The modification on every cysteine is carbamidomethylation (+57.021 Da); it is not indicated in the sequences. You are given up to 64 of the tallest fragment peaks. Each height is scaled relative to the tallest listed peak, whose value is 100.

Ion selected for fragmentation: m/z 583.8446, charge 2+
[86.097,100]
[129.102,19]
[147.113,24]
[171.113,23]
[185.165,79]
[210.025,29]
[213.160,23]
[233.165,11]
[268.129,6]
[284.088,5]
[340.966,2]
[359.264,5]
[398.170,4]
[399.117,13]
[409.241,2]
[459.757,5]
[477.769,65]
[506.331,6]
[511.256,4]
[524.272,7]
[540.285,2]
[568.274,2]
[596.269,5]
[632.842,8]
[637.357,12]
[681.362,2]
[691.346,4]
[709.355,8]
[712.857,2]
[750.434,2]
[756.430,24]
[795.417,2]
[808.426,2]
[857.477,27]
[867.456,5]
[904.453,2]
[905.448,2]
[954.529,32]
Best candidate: IVPTSYFLVK (99%)
Formula: C58H91N11O14 | Monoisotopic mass: 1165.6747 Da | Matched intensity: 74% | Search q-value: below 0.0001 | Source protein: SUMO-activating enzyme subunit aos-1 (aos-1, Q17820) | Location: 232-241 | Observed mass: 1165.675 Da | Order not shown by the fragments: I1-V2, S5-Y6, L8-V9
Assignments:
- 86.097: Imm-L/I
- 129.102: y1-H2O
- 147.113: y1
- 185.165: a2
- 213.160: b2
- 359.264: y3
- 398.170: int. SYF
- 477.769: y8++
- 506.331: y4
- 511.256: int. SYFL
- 596.269: int. PTSYF
- 709.355: int. PTSYFL
- 756.430: y6
- 808.426: b7
- 857.477: y7
- 954.529: y8

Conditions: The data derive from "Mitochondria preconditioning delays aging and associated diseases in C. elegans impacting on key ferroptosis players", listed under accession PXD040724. The sample derives from Caenorhabditis elegans. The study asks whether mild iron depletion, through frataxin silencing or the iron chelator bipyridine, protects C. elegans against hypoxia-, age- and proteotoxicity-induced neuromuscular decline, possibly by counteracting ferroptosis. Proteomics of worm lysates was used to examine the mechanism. The protein sample was treated with trypsin for digestion. What were the spectra measured on? Q Exactive.